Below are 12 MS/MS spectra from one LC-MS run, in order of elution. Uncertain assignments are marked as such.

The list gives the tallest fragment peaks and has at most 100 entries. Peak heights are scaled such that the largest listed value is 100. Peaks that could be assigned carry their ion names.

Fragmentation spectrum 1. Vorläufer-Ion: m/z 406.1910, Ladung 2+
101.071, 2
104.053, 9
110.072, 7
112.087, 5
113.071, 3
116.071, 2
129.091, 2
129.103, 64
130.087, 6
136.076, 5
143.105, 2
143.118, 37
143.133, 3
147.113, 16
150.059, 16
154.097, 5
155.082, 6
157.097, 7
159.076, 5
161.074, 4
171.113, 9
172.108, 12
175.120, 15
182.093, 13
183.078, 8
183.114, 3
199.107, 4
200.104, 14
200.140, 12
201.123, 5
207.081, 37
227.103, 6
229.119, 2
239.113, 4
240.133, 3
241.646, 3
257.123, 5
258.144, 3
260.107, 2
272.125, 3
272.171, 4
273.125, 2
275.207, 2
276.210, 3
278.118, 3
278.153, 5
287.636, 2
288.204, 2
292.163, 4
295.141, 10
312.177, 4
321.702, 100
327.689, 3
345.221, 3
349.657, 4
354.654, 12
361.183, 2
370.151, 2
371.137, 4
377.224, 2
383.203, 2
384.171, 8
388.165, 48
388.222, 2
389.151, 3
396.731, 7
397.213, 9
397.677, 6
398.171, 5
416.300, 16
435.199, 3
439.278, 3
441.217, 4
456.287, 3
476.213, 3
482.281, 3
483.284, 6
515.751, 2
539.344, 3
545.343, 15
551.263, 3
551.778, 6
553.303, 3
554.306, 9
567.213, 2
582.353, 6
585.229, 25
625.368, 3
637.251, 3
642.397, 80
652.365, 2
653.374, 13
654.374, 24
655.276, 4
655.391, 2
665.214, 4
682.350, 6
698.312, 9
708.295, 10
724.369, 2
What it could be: none found

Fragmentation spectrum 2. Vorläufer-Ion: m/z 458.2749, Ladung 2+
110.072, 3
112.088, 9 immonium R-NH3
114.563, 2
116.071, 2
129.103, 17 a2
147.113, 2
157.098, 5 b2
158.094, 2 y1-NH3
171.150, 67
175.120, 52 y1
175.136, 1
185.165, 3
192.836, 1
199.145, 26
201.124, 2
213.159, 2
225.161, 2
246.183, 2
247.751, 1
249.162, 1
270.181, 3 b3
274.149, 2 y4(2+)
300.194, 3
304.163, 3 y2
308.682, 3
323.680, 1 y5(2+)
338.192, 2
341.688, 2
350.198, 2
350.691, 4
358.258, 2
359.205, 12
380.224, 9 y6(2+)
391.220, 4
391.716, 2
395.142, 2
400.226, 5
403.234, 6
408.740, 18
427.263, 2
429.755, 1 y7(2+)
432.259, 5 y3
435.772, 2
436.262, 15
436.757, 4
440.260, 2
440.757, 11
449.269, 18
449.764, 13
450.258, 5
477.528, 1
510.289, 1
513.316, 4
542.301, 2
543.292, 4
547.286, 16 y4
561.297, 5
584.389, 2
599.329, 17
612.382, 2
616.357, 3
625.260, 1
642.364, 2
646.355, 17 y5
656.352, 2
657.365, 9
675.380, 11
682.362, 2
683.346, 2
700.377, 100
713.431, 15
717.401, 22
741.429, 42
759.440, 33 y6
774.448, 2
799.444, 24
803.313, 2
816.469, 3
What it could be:
1) GVLVDKER - 90%
Calculated mass: 914.5185 Da | Backbone bonds with an ion: 7 of 7 | Order taken from the database: none

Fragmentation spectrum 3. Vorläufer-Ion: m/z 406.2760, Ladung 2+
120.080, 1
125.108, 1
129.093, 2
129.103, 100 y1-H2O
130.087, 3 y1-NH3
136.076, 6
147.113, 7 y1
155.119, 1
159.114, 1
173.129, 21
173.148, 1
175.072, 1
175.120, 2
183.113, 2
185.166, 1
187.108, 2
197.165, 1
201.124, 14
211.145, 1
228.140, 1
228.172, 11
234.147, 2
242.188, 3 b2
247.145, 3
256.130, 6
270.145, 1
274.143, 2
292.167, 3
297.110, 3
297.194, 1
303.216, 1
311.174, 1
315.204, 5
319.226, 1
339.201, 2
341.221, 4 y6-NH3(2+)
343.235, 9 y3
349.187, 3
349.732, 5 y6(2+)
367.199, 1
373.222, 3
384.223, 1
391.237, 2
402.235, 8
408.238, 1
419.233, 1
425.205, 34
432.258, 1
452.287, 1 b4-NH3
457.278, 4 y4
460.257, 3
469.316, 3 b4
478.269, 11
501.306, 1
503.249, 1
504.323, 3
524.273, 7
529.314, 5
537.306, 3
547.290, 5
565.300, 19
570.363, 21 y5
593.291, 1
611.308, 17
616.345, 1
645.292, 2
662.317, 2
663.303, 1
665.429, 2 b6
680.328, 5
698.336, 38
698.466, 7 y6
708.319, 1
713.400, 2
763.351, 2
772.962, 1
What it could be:
1) LKLNPVK - 70%
Probably mixed in: KVYIPSPEKR [z=3] - y1 175.12, b2 228.17, y2 303.22, b3 391.24, y3 432.26, b4 504.32, y4 529.31, y5 616.35, y6 713.40

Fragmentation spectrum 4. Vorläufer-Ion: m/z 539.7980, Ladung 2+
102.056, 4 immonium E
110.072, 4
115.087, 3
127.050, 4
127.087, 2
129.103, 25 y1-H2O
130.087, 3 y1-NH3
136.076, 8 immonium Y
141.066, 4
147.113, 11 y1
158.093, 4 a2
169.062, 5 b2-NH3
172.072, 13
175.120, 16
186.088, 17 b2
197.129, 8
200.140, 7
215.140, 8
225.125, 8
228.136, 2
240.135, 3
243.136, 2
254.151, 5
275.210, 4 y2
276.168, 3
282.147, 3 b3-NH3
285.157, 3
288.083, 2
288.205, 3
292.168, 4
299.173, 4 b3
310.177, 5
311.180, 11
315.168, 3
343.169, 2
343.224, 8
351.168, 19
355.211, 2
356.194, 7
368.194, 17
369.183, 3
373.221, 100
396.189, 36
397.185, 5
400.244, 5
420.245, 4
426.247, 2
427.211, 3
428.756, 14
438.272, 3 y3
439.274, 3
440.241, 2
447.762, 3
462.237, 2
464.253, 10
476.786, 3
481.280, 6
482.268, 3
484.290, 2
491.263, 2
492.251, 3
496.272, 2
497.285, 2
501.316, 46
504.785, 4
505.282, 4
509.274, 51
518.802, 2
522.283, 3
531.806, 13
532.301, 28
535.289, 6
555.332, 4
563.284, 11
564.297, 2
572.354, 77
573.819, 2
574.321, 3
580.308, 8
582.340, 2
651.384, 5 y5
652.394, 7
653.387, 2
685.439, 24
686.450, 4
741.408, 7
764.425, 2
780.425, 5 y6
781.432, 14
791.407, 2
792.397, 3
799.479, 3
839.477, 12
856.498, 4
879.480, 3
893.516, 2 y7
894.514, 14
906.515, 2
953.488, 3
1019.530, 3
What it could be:
1) ANLENVYKK - 75%

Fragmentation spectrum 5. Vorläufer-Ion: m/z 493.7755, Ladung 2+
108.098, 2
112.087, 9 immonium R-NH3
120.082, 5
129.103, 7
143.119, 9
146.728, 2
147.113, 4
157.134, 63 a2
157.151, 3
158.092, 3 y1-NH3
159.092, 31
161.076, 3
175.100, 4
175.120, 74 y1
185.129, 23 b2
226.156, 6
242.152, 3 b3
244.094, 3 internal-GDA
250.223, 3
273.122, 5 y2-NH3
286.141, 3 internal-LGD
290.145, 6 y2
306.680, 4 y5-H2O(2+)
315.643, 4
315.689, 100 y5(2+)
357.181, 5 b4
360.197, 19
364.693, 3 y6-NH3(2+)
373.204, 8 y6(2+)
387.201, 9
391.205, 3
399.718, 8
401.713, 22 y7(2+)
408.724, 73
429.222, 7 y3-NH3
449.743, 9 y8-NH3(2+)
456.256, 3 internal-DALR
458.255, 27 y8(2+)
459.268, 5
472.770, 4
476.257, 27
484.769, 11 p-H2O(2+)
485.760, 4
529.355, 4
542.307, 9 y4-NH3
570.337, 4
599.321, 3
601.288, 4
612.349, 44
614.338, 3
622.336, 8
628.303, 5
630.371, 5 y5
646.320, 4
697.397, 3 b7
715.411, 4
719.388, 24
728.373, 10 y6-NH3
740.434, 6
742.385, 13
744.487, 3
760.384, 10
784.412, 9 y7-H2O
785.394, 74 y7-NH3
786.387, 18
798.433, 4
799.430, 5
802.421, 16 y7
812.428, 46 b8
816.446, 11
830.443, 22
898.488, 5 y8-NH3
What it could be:
1) ALGDALRDR - 90%
Calculated mass: 985.5305 Da | Backbone bonds with an ion: 6 of 8 | From protein: DNA-directed RNA polymerase subunit beta (rpoB, Q727C7) | Protein positions: 965-973 | Order taken from the database: A5-R7

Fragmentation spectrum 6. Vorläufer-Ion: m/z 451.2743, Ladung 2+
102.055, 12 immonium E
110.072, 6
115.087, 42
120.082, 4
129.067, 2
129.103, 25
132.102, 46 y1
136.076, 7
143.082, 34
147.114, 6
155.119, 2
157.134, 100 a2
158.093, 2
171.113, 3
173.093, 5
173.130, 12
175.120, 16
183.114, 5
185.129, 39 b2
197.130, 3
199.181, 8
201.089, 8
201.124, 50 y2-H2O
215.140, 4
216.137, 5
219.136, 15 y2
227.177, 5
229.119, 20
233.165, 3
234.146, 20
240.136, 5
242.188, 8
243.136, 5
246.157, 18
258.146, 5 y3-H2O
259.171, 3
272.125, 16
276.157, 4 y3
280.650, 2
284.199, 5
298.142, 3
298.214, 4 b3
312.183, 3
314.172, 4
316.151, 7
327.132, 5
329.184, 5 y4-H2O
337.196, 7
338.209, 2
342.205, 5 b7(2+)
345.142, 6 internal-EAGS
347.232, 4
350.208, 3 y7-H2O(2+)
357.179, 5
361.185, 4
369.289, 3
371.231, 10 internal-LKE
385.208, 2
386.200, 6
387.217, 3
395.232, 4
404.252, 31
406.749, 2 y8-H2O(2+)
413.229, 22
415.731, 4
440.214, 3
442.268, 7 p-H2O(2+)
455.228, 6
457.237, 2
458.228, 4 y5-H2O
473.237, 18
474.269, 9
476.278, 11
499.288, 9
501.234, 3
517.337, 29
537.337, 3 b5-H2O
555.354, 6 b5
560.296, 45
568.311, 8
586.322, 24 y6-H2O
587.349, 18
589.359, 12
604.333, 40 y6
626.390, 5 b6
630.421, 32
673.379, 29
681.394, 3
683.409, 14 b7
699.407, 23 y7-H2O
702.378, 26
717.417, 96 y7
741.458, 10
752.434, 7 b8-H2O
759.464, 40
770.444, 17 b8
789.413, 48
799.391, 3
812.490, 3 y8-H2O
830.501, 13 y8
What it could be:
1) ALLKEAGSL - 95%
Calculated mass: 900.5280 Da | Backbone bonds with an ion: 7 of 8 | From protein: Uncharacterized protein (DVU_0401, Q72F14) | Protein positions: 175-183 | Order taken from the database: K4-E5
Probably mixed in: ISDILDAR [z=2] - y1 175.12, y2 246.16, b3 316.15, y3 361.19, y4 474.27, y5 587.35, y6 702.38, y7 789.41

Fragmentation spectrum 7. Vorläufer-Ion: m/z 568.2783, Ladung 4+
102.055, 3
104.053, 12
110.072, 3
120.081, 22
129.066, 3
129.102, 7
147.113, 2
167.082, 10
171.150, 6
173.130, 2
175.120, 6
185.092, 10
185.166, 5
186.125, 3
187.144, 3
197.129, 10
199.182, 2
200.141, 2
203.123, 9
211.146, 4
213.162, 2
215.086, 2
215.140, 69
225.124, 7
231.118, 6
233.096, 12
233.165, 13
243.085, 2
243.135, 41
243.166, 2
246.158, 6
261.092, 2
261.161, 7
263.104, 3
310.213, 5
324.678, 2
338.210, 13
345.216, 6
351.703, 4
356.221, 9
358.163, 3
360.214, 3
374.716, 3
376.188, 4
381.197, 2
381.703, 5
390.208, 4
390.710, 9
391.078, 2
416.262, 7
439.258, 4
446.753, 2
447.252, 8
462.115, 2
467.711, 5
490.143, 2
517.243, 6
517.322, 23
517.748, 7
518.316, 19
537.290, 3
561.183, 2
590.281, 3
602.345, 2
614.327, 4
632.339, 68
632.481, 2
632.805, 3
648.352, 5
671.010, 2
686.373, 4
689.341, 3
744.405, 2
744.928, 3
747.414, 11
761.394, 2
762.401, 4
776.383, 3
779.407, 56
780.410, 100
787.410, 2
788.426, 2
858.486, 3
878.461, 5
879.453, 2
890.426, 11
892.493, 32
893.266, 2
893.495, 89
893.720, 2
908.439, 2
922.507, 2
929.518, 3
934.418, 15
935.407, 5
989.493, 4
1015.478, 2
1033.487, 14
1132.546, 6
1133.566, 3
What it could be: unidentified

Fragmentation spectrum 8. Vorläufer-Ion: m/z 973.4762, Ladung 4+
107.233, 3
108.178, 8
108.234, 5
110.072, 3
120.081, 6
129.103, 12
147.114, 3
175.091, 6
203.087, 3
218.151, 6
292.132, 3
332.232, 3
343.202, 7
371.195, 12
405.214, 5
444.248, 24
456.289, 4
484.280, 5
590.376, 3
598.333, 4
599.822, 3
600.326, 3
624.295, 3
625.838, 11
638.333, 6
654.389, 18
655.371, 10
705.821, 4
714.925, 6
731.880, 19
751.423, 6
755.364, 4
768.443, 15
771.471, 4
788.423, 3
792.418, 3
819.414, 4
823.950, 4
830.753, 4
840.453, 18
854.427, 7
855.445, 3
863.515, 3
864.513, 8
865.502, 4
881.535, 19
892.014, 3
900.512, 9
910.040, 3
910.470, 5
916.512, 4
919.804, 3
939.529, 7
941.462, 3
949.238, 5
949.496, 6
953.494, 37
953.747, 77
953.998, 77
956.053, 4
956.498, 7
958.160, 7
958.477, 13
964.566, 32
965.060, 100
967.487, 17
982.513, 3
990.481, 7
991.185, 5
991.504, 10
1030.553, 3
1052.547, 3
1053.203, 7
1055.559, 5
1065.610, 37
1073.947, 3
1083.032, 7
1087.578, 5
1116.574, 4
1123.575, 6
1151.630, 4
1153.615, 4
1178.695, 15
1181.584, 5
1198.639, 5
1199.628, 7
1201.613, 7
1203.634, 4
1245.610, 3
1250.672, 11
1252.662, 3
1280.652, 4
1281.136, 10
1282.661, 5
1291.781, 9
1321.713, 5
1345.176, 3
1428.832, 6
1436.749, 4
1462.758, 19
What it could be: unknown

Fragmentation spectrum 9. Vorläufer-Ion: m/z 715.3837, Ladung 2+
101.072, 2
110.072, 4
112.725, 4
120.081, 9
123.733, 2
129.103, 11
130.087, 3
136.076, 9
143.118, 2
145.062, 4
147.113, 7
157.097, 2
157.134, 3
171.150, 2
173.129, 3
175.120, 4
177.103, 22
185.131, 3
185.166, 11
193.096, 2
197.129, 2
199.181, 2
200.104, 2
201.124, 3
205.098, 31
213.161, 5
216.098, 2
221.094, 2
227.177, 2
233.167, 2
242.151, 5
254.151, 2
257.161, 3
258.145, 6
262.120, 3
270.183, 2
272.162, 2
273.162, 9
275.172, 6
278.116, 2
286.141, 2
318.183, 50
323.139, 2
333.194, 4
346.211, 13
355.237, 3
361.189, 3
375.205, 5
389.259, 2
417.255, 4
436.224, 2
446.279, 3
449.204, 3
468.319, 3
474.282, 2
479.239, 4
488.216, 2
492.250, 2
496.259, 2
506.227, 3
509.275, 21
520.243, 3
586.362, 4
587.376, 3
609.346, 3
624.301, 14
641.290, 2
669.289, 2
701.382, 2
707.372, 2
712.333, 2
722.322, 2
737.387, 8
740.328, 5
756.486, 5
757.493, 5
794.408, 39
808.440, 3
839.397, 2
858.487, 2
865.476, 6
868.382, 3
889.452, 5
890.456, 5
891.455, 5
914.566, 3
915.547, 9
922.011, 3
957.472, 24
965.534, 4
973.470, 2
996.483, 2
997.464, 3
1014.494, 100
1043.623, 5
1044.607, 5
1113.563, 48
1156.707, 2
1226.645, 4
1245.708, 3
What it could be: unassigned

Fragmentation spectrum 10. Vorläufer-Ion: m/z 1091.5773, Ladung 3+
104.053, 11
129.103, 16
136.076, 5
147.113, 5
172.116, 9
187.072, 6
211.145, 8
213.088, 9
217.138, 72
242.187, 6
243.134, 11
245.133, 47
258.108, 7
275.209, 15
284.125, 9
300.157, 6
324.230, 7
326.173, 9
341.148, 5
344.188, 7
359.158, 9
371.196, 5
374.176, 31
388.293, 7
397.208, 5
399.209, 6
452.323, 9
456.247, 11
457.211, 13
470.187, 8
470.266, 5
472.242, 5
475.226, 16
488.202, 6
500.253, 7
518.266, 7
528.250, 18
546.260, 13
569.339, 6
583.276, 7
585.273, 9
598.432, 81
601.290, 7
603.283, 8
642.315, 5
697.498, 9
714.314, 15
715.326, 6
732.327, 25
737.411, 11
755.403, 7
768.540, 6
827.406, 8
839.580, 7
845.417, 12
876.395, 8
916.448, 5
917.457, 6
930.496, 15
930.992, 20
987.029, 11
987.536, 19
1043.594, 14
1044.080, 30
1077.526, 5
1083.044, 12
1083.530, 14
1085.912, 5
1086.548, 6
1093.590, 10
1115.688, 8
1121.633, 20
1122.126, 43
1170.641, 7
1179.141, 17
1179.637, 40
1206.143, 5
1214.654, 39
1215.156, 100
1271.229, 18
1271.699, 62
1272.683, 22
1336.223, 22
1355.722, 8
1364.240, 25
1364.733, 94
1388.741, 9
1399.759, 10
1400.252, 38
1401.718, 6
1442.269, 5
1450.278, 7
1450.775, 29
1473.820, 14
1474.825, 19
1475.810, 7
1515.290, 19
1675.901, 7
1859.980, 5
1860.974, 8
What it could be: no peptide assigned

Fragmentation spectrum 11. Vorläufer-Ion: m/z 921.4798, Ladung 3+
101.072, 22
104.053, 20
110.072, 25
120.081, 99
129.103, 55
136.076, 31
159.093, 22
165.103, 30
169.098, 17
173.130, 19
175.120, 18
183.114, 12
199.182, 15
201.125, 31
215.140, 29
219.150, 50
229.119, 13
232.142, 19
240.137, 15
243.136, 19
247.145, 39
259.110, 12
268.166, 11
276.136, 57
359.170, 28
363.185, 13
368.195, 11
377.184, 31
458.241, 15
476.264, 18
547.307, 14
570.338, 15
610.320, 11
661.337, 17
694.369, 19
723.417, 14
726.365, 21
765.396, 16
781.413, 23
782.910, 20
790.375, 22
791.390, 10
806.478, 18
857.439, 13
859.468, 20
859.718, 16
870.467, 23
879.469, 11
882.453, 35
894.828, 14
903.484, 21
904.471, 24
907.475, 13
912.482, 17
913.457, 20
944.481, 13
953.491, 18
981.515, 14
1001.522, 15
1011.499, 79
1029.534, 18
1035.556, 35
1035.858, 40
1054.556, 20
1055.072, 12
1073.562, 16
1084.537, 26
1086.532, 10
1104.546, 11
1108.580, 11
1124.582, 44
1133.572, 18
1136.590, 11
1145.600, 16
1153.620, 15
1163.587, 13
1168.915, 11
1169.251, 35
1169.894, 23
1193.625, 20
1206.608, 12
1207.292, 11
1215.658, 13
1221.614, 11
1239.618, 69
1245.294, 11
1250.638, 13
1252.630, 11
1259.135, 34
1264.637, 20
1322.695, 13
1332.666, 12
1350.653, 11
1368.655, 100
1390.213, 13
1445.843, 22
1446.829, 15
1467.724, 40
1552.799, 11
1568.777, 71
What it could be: no confident match
Seems to contain ions of: FQTVEDIETSFALMGR [z=2] - y1 175.12, y2 232.14, b2 276.14, b3 377.18, y4 476.26, y6 694.37, y8 882.45, y9 1011.50, y10 1124.58, y12 1368.66, y13 1467.72

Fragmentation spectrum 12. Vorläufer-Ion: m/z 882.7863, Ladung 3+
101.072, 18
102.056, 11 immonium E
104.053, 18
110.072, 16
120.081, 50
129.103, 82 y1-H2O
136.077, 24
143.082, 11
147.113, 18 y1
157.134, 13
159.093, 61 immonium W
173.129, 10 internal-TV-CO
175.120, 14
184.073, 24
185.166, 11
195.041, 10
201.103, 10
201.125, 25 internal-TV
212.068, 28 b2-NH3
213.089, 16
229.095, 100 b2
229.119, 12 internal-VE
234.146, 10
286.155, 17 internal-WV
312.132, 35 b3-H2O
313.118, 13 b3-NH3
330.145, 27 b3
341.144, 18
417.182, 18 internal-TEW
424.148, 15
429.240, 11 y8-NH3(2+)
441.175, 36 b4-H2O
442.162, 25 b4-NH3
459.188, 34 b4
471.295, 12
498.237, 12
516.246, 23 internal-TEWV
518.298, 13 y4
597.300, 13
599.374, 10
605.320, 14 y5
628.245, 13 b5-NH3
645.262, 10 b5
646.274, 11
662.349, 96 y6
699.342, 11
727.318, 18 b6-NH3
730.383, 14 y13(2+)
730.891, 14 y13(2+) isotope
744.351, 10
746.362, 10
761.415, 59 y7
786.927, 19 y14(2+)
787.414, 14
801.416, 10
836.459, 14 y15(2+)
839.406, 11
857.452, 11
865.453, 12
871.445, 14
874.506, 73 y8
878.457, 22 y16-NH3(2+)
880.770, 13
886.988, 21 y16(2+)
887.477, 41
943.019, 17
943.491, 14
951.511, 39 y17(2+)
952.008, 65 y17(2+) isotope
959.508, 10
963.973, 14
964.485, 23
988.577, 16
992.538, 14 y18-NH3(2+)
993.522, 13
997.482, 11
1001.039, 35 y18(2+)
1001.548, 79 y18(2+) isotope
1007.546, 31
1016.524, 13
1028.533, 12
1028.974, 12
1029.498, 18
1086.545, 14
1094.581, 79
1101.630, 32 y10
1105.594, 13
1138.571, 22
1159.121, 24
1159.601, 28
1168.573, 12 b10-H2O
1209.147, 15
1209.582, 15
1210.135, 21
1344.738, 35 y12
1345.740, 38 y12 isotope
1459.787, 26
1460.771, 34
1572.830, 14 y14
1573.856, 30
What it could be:
1) NNTEWVETVLDGWNILVGSNKEK as its M+1 isotope - 90%
Calculated mass: 2644.3133 Da | Backbone bonds with an ion: 17 of 22 | Order taken from the database: G12-W13, N14-I15, N20-E22

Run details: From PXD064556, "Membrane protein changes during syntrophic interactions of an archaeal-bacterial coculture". Species listed for the study: Nitratidesulfovibrio vulgaris str. Hildenborough and Methanococcus maripaludis S2. Conditions of this sample: material: whole cells; medium: CCMA medium, anaerobic, 37 °C; time: stationary phase. Proteolysis was carried out with trypsin. These are HCD spectra acquired on Orbitrap Exploris 480.